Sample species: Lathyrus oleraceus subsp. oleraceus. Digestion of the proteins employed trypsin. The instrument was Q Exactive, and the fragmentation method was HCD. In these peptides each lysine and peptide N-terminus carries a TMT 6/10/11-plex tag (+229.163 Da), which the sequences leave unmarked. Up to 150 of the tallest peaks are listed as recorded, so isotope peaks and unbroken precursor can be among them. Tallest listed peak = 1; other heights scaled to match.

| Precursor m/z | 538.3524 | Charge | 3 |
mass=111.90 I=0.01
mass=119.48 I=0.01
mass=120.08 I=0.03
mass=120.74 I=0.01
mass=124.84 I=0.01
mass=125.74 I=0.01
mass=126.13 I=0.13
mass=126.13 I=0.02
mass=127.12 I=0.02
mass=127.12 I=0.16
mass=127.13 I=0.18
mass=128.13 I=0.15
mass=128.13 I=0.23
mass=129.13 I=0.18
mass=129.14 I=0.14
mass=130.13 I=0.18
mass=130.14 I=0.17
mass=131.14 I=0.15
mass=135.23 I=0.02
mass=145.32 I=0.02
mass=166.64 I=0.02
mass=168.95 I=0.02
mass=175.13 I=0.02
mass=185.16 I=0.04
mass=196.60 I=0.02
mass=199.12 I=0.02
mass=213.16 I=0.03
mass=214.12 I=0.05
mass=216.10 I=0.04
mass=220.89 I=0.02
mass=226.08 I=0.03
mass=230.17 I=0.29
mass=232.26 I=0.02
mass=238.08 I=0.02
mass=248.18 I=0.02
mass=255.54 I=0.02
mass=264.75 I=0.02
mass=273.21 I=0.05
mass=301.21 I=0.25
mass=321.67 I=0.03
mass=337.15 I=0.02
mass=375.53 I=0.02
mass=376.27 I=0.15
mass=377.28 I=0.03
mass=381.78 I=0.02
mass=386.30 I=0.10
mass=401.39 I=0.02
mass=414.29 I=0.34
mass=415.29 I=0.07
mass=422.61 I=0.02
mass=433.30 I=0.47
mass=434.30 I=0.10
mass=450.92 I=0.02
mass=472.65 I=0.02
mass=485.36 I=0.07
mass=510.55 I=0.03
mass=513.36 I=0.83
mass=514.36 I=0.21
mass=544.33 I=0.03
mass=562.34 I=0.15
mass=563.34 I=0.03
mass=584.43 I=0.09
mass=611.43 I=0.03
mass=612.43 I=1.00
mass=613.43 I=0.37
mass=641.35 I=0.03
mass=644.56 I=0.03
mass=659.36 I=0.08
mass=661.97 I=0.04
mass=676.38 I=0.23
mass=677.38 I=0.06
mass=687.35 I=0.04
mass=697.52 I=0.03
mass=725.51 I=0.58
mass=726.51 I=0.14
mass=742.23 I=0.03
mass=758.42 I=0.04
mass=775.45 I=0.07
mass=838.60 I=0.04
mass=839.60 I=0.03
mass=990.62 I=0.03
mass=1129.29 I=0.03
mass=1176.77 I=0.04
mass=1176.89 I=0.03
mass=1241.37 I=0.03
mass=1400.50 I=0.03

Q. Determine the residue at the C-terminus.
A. Residue: lysine (K).

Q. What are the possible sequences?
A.
* AIVVLLVNEGK 99%

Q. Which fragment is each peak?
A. 126.13 = tag reporter, 126.13 = tag reporter, 127.12 = tag reporter, 127.12 = tag reporter, 127.13 = tag reporter, 128.13 = tag reporter, 128.13 = tag reporter, 129.13 = tag reporter, 129.14 = tag reporter, 130.13 = tag reporter, 130.14 = tag reporter, 131.14 = tag reporter, 185.16 = int. IV-CO, 213.16 = int. IV, 214.12 = int. VN, 230.17 = tag ion, 273.21 = a(1), 301.21 = b(1), 376.27 = y(1), 377.28 = y(1) isotope, 386.30 = a(2), 414.29 = b(2), 415.29 = b(2) isotope, 433.30 = y(2), 434.30 = y(2) isotope, 485.36 = a(3), 513.36 = b(3), 514.36 = b(3) isotope, 544.33 = y(3)-H2O, 562.34 = y(3), 563.34 = y(3) isotope, 584.43 = a(4), 612.43 = b(4), 613.43 = b(4) isotope, 659.36 = y(4)-NH3, 676.38 = y(4), 677.38 = y(4) isotope, 697.52 = a(5), 725.51 = b(5), 726.51 = b(5) isotope, 758.42 = y(5)-NH3, 775.45 = y(5), 838.60 = b(6), 839.60 = b(6) isotope

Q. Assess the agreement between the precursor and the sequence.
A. The deviation from the calculated m/z of 538.3516 is +1.5 ppm.